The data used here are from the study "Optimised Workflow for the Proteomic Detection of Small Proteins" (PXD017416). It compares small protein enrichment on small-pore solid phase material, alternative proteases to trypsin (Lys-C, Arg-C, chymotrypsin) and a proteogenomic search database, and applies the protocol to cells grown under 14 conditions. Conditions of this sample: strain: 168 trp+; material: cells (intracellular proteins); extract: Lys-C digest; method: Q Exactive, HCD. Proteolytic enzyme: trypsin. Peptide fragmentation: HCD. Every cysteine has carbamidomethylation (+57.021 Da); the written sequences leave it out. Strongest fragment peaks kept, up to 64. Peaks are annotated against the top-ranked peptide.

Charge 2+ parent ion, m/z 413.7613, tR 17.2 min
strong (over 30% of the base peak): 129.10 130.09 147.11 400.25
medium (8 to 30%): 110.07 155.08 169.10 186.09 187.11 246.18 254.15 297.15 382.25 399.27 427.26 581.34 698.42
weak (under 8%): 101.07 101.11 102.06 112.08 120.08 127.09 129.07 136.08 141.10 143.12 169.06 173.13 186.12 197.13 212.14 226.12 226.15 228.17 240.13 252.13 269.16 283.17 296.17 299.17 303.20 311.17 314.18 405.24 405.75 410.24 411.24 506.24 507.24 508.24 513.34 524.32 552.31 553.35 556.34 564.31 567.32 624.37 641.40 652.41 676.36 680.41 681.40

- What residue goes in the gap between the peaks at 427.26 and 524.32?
  Measured gap 97.06 versus residue mass 97.05: a match to proline (P).

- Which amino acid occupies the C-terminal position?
  Lysine, written K.

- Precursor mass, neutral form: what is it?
  First m/z − 1.00728, then × 2: 825.508 Da.

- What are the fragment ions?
  101.07 = imm Q; 101.11 = a1; 127.09 = internal-PG-CO; 129.10 = y1-H2O; 130.09 = y1-NH3; 147.11 = y1; 155.08 = internal-PG; 169.10 = b2-NH3; 186.09 = internal-GQ; 186.12 = b2; 228.17 = y2-H2O; 246.18 = y2; 254.15 = b5-NH3^2; 296.17 = b3-H2O; 297.15 = b3-NH3; 299.17 = internal-GQI; 303.20 = y3; 314.18 = b3; 382.25 = y4-H2O; 399.27 = a4; 400.25 = y4; 405.24 = precursor-NH3^2; 410.24 = b4-NH3; 427.26 = b4; 513.34 = y5; 524.32 = b5; 553.35 = a6; 564.31 = b6-NH3; 581.34 = b6; 624.37 = y6-NH3; 641.40 = y6; 652.41 = a7; 680.41 = b7; 681.40 = y7-NH3; 698.42 = y7

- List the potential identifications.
  KGQIPGVK
How sure: 99%

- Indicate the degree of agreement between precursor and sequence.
  With a calculated m/z of 413.7609, the error comes to +1.0 ppm.

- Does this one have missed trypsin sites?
  The count is 1, after K1.

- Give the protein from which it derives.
  Small ribosomal subunit protein uS14B (rpsN1, P12878), residues 50 to 57; it is shared, with other genes numbering 1.